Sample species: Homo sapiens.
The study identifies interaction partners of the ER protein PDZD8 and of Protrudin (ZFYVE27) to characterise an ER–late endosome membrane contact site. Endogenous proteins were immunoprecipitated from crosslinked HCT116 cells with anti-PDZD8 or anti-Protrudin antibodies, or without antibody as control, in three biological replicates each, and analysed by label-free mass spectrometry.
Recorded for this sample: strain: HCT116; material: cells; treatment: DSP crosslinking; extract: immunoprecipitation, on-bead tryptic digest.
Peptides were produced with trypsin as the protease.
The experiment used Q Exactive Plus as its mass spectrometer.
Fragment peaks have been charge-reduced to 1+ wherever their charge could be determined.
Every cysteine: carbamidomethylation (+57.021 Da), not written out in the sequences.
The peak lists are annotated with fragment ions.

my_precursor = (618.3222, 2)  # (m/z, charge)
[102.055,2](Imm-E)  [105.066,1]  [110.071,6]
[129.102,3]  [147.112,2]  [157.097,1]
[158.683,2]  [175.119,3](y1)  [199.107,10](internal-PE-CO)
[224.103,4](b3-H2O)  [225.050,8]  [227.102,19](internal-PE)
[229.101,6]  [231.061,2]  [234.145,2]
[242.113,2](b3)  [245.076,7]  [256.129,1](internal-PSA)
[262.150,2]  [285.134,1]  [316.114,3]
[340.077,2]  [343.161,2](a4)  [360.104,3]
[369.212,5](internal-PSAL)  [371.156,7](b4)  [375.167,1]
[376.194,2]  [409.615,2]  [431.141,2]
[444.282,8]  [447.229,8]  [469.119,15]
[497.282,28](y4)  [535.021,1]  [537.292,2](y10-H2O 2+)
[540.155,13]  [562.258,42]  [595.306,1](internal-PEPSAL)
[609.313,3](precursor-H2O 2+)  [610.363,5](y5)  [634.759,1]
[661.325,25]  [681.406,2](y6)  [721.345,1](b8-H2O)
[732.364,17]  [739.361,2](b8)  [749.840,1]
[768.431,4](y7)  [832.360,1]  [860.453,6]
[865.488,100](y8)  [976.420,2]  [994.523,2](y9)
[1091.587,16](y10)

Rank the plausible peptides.
GSPEPSALPPQR, 99%

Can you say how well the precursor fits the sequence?
Referenced to the computed m/z of 618.3226, the error is -0.6 ppm.

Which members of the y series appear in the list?
y1, y4, y5, y6, y7, y8, y9 and y10.

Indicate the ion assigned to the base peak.
Peak at m/z 865.488, assigned y8: the last 8 residues (PSALPPQR), charge 1+.